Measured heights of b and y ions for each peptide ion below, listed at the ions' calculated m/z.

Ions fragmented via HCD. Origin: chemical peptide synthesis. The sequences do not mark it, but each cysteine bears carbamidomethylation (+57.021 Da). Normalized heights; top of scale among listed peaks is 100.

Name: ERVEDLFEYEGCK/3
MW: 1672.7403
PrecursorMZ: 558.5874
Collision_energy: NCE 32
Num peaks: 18
147.113 51 y1
247.107 15 y4++
307.143 8 y2
328.639 5 y5++
364.165 70 y3
371.690 6 b6++
393.160 2 y6++
466.695 1 y7++
493.208 49 y4
509.746 4 b8++
514.262 11 b4
523.237 8 y8++
629.289 100 b5
656.271 57 y5
742.373 92 b6
785.313 39 y6
932.382 9 y7
1018.484 21 b8

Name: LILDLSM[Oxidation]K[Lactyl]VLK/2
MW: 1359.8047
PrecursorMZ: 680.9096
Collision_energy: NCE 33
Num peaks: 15
147.113 23 y1
227.175 100 b2
260.197 13 y2
340.259 5 b3
359.265 8 y3
453.770 7 y7++
455.286 10 b4
559.381 15 y4
567.826 4 y9++
706.417 9 y5
793.449 53 y6
906.533 33 y7
1021.560 54 y8
1134.644 83 y9
1247.728 5 y10

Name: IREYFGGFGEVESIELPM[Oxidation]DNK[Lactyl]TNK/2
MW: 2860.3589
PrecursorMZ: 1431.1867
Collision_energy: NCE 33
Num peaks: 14
147.113 19 y1
261.156 75 y2
362.203 77 y3
562.320 66 y4
676.362 100 y5
709.367 34 b5
791.389 89 y6
970.478 34 b8
1035.478 88 y8
1156.542 46 b10
1384.653 42 b12
1390.688 37 y11
1713.812 90 b15
1826.896 57 b16

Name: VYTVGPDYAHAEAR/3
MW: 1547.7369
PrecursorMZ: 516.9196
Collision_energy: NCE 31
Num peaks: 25
175.119 16 y1
188.103 1 y3++
246.156 20 y2
263.139 24 b2
292.151 9 y5++
327.670 3 y6++
364.187 5 b3
375.199 5 y3
409.201 8 y7++
446.236 16 y4
466.715 1 y8++
515.241 32 y9++
543.752 100 y10++
583.295 28 y5
593.286 14 y11++
643.810 8 y12++
652.301 1 b12++
654.332 23 y6
725.341 1 y13++
732.356 2 b7
817.395 12 y7
932.422 19 y8
1029.475 5 y9
1086.496 24 y10
1185.565 2 y11

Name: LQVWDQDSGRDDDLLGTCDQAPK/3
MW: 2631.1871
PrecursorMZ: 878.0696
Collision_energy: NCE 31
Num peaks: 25
147.113 16 y1
242.150 100 b2
244.166 40 y2
315.203 4 y3
341.218 20 b3
443.261 41 y4
495.240 3 y9++
527.298 7 b4
558.288 3 y5
593.286 2 b10++
718.319 19 y6
819.367 1 y7
874.399 24 y16++
876.388 24 y8
931.913 6 y17++
972.442 3 b8
989.472 10 y9
995.942 10 y18++
1053.456 18 y19++
1095.474 4 b19++
1146.495 14 y20++
1196.030 52 y21++
1217.583 2 y11
1332.610 4 y12
1643.730 1 b14

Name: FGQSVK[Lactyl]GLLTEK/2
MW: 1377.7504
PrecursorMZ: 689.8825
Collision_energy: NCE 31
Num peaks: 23
147.113 16 y1
205.097 29 b2
333.156 43 b3
360.190 5 b6++
377.203 47 y3
420.188 16 b4
430.758 8 y7++
480.292 3 y8++
490.287 25 y4
519.256 4 b5
523.808 4 y9++
552.308 3 b10++
603.371 13 y5
616.348 3 y11++
660.393 100 y6
776.394 8 b7
860.509 86 y7
889.478 5 b8
959.577 39 y8
1002.562 6 b9
1046.609 63 y9
1174.668 4 y10
1231.689 6 y11

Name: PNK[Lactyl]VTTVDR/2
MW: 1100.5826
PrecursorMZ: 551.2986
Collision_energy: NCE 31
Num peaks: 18
175.119 49 y1
212.103 49 b2
290.146 8 y2
389.214 6 y3
406.729 1 b7++
412.219 67 b3
445.751 8 y7++
490.262 24 y4
502.772 10 y8++
511.287 14 b4
591.310 100 y5
612.335 3 b5
690.378 73 y6
713.383 1 b6
812.451 1 b7
890.494 47 y7
927.478 1 b8
1004.537 43 y8

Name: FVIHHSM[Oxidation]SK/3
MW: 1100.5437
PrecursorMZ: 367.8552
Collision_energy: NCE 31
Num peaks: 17
147.113 10 y1
234.610 1 y4++
247.144 25 b2
249.147 1 b4++
303.139 21 y5++
361.193 5 b6++
371.669 100 y6++
381.180 5 y3
428.211 65 y7++
434.710 1 b7++
468.212 22 y4
477.745 45 y8++
497.287 3 b4
605.271 64 y5
634.346 1 b5
742.330 18 y6
855.414 1 y7

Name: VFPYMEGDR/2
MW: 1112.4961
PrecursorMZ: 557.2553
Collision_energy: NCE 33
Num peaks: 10
175.119 27 y1
247.144 11 b2
290.146 2 y2
347.167 16 y3
434.187 40 y7++
476.210 18 y4
507.721 3 y8++
607.250 68 y5
770.314 59 y6
867.367 100 y7

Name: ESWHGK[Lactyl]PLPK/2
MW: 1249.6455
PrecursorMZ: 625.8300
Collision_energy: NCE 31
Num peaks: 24
147.113 14 y1
217.082 2 b2
244.166 100 y2
357.250 4 y3
399.182 3 b6++
403.161 1 b3
424.753 32 y7++
447.709 6 b7++
454.302 19 y4
504.251 4 b8++
517.793 7 y8++
540.220 7 b4
552.777 2 b9++
561.309 6 y9++
597.242 5 b5
654.419 3 y5
711.440 37 y6
797.358 19 b6
848.499 20 y7
894.410 2 b7
1007.495 18 b8
1034.578 3 y8
1104.547 1 b9
1121.610 1 y9

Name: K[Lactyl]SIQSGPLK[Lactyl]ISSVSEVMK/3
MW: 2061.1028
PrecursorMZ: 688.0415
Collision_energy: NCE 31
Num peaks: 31
147.113 96 y1
201.123 70 b3++
278.153 20 y2
288.155 29 b2
297.152 10 y5++
308.669 6 b5++
377.222 18 y3
390.202 3 y7++
401.239 16 b3
529.298 37 b4
542.306 19 b9++
590.318 21 y10++
593.296 21 y5
642.364 8 b11++
646.860 16 y11++
673.352 10 b6
692.365 8 y6
723.897 18 y13++
767.413 13 y14++
770.404 14 b7
778.930 8 b14++
779.397 23 y7
843.451 43 b15++
866.429 100 y8
883.488 28 b8
979.513 36 y9
1083.604 10 b9
1179.629 2 y10
1196.688 3 b10
1389.766 2 y12
1784.964 3 b16

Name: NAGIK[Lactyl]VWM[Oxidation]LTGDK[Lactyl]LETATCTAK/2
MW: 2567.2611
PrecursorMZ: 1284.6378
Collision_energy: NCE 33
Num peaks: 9
147.113 17 y1
186.087 4 b2
218.150 100 y2
243.109 4 b3
356.193 34 b4
556.309 26 b5
683.830 6 y12++
1045.527 16 b18++
1374.672 9 b12

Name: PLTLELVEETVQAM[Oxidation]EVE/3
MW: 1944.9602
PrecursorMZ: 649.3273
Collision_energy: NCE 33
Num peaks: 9
148.060 68 y1
211.144 17 b2
312.192 20 b3
554.318 54 b5
667.403 100 b6
766.471 52 b7
895.513 31 b8
1024.556 16 b9
1125.604 19 b10

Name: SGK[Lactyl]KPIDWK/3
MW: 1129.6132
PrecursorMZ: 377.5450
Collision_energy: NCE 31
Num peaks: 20
145.061 36 b2
147.113 71 y1
173.092 10 b3++
224.613 5 y3++
237.140 8 b4++
285.666 2 b5++
329.682 7 y5++
333.192 100 y2
342.208 8 b6++
345.177 70 b3
399.721 11 b7++
492.761 3 b8++
493.787 24 y7++
522.298 47 y8++
561.303 7 y4
570.325 6 b5
658.356 64 y5
683.409 3 b6
786.451 10 y6
798.436 1 b7